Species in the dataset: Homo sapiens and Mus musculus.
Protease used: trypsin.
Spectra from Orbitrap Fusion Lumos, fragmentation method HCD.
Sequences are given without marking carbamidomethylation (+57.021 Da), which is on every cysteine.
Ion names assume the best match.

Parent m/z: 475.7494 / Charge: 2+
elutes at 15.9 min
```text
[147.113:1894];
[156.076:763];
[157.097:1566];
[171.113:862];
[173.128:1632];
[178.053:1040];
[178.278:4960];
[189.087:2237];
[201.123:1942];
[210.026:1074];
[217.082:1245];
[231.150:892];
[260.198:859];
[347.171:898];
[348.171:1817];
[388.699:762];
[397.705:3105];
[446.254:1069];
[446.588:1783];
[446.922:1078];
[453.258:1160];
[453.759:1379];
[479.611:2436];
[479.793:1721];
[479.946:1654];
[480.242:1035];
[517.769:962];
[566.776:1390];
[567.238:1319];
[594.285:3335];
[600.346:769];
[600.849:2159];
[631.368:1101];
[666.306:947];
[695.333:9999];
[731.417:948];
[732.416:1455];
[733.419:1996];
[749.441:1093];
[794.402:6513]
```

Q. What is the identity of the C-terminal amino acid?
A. The residue is lysine (K).

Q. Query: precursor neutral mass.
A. First m/z − 1.00728, then × 2: 949.484 Da.

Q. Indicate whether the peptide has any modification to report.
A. No reportable modification.

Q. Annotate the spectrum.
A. y1 at 147.113, y4 at 594.285, y5 at 695.333, y5(2+) at 348.171, y6 at 794.402, y6(2+) at 397.705, b2 at 157.097, y6-18(2+) at 388.699

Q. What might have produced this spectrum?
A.
1. GVVTCMRK, 0.98

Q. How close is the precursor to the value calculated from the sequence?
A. m/z (calc) = 475.7491; error = +0.5 ppm.

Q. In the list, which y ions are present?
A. y1, y4, y5 and y6.

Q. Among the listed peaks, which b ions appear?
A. b2.